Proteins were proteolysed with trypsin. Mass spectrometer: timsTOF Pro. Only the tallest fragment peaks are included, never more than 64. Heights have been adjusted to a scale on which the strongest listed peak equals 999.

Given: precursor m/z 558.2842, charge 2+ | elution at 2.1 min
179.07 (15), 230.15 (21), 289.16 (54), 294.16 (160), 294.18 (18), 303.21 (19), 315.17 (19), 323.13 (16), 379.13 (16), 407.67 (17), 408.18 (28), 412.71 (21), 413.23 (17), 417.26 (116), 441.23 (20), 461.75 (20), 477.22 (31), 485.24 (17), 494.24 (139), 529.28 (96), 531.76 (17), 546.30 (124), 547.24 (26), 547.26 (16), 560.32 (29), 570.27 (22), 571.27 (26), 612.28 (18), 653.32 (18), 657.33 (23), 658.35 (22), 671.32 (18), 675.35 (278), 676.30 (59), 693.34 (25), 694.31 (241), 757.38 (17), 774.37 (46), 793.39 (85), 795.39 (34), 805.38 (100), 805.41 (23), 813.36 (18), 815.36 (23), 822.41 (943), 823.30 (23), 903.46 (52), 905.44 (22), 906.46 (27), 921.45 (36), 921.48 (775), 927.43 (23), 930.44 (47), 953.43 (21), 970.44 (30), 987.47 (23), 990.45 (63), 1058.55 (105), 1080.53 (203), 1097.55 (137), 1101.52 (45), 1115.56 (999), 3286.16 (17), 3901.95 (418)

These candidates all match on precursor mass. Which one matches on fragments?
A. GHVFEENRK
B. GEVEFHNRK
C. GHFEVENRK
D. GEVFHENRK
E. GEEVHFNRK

It's A: GHVFEENRK.

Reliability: 99%
Peaks accounted for: b3+ (294.16), y2+ (303.21), a4+ (413.23), y3+ (417.26), b4+ (441.23), b8++ (485.24), y4-NH3+ (529.28), y4+ (546.30), b5+ (570.27), y5-H2O+ (657.33), y5+ (675.35), y6-NH3+ (805.38), b7+ (813.36), y6+ (822.41), y7-H2O+ (903.46), y7+ (921.48), y8+ (1058.55), prec+ (1115.56)